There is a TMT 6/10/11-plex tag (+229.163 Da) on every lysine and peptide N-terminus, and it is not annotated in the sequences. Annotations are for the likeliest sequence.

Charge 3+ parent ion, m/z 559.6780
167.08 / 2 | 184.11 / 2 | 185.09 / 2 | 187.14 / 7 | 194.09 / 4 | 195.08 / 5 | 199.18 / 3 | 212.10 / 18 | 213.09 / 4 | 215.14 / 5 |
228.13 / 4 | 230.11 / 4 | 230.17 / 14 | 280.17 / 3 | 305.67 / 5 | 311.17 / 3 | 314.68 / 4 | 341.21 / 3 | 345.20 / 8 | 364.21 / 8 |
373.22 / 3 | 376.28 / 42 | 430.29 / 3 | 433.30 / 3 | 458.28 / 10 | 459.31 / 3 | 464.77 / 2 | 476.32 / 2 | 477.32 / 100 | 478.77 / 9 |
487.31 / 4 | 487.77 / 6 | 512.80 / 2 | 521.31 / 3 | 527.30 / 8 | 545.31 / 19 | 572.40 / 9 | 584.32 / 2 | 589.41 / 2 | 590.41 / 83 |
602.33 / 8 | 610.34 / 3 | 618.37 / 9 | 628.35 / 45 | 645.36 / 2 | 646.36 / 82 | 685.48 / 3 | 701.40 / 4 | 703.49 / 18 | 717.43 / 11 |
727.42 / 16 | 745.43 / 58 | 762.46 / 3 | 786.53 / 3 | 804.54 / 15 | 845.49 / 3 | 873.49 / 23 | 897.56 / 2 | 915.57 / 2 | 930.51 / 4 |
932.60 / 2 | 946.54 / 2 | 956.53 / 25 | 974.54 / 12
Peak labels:
ion	m/z
y(1)	376.28
y(2)	477.32
y(3)	590.41
y(4)	703.49
y(5)	804.54
y(6)	932.60
b(1)	345.20
b(2)	458.28
b(3)	545.31
b(4)	646.36
b(5)	745.43
b(6)	873.49
b(7)	974.54
y(2)-H2O	459.31
y(3)-H2O	572.40
y(4)-H2O	685.48
y(5)-H2O	786.53
y(6)-NH3	915.57
b(3)-H2O	527.30
b(4)-H2O	628.35
b(5)-H2O	727.42
b(7)-H2O	956.53
a(2)	430.29
a(4)	618.37
a(5)	717.43
a(6)	845.49
a(7)	946.54
TL-CO internal	187.14
QT-H2O internal	212.10
TL internal	215.14
VQ internal	228.13
QT internal	230.11
tag ion	230.17
Hits:
- DLSTVQTLLTK (confidence 99%)
Mods: only the fixed ones | Calculated mass: 1676.0126 Da | Backbone bonds with an ion: 10 of 10 | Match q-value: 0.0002 | From protein: Spectrin alpha chain (alpha-Spec, P13395) | Residues: 1955-1965 | Organism: Drosophila melanogaster | Measured neutral mass: 1676.012 Da | Residues the ladder does not order: none

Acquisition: In terms of species, the sample is from Drosophila melanogaster. Sample conditions: run type: fraction series; strain: w1118; material: thorax (skeletal muscle), male; mixed conditions: age 1 week and 8 weeks; fraction: 9. The digest was prepared with trypsin. Acquired on Orbitrap Fusion with HCD.